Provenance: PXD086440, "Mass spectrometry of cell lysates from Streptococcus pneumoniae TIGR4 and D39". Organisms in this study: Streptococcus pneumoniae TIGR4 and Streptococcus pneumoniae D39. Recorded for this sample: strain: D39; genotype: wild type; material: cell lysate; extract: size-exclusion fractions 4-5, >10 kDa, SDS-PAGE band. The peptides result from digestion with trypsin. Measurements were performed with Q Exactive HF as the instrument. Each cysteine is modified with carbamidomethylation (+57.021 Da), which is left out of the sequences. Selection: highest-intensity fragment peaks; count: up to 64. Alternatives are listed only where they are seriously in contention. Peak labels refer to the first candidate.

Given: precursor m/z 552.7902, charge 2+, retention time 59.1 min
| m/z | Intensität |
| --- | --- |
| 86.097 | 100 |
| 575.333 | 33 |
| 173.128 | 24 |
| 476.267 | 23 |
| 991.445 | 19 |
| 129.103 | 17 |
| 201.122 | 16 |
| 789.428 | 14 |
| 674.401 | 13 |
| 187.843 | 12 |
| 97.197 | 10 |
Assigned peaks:
ion	m/z
imm L/I	86.097
y5	575.333
a2	173.128
y4	476.267
b2	201.122
y7	789.428
y6	674.401
Top hit: ISDDVVAVMR
Confidence: near certain
Also possible: none in contention
Modifications: none; Molecular formula: C46H81N13O16S; Intensity explained: 79%; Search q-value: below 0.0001; From protein: D-alanine--D-alanine ligase (ddl, Q04J98); Position in protein: 259-268; Organism: Streptococcus pneumoniae; Precursor neutral mass: 1103.566 Da; Residues the ladder does not order: I1-S2, A7-R10